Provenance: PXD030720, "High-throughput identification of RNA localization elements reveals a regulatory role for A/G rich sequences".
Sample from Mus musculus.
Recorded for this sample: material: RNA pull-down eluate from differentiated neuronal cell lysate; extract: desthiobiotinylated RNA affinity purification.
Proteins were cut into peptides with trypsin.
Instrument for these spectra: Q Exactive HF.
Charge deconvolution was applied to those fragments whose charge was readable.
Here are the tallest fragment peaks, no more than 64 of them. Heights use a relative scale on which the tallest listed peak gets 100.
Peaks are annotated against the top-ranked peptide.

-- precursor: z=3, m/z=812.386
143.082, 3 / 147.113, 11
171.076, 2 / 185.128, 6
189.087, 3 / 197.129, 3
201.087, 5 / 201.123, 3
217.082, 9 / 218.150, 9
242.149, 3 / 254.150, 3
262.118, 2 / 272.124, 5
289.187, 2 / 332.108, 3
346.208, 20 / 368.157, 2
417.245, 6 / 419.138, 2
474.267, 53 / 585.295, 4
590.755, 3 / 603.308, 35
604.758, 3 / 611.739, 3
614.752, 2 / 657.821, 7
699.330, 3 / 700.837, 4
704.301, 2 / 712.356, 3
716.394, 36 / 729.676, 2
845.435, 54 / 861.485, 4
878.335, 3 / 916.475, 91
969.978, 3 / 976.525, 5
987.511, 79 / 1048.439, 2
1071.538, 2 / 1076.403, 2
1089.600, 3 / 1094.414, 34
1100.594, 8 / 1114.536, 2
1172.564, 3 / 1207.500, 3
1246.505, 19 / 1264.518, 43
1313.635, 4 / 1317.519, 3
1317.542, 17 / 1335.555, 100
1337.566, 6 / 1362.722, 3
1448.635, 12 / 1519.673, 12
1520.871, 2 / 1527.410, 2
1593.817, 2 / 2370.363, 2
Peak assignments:
y1 +K	147.113
y2 +A	218.150
y3 +A	289.187
y4 +G	346.208
y5 +A	417.245
y6 +G	474.267
y7 +E	603.308
y8 +I	716.394
y9 +E	845.435
y10 +A	916.475
y11 +A	987.511
y12 +L	1100.594
b2 +SE	217.082
b3 +D	332.108
b4 +S	419.138
b8	878.335
b10 +TD	1094.414
b11 +L	1207.500
b12 +G	1264.518
b13 +A	1335.555
b14 +L	1448.635
b15 +A	1519.673
y2-NH3	201.123
y7-H2O	585.295
b10-H2O	1076.403
b12-H2O	1246.505
b13-H2O	1317.542
a2	189.087
AA internal	143.082
AL internal	185.128
AE internal	201.087
LGA internal	242.149
AAE internal	272.124
Top candidate: SEDSTKDDTDLGALAAEIEGAGAAK, high, 99%
Modified residues: none | Chemical formula: C99H163N27O44 | Share of listed intensity explained: 88% | Bonds covered: 19 of 24 | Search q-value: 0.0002 | Protein: Eukaryotic translation initiation factor 5B (Eif5b, Q05D44) | Residues: 9-33 | Protein's organism: Mus musculus | Measured neutral mass: 2434.136 Da